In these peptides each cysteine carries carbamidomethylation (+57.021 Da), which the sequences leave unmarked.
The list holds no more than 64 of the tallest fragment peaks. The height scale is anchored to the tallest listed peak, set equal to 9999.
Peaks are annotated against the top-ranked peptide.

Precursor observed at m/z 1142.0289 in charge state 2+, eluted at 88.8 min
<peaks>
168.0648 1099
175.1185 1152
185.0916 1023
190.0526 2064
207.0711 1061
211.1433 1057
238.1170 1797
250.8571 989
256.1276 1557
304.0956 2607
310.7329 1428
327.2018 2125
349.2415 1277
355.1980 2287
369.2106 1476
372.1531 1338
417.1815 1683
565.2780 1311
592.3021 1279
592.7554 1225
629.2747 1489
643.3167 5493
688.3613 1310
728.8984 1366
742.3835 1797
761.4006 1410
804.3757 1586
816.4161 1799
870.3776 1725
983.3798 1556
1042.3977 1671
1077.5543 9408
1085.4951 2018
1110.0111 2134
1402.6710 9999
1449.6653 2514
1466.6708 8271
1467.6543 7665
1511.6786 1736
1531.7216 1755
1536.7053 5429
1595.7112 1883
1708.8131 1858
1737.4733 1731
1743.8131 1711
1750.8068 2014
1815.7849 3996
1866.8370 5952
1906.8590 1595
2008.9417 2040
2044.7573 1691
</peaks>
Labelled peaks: y1+ = 175.1185, y5+ = 643.3167, y6+ = 742.3835, y9+ = 1077.5543, y12+ = 1449.6653, y13+ = 1536.7053, y15+ = 1708.8131, y17+ = 1866.8370, b1+ = 190.0526, b2+ = 304.0956, b3+ = 417.1815
Proposed peptide: (+42.01)-M(+15.99)NIGTATSEENPTHVYFGTR (0.90)
Elemental formula: C97H147N27O35S
Monoisotopic mass: 2282.0274 Da
Precursor mass error: +7.0 ppm
Species: Mytilus edulis
Measured neutral mass: 2282.043 Da
Order not fixed by the main ion series: G4-T5, A6-T7, E9-N11, P12-H14, Y16-T19

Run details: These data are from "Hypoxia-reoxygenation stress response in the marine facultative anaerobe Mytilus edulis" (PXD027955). Organism of origin: Mytilus edulis. Conditions of this sample: material: digestive gland mitochondria; extract: phosphoprotein enrichment; treatment: normoxic control. The digesting enzyme was trypsin. Measured on Q Exactive.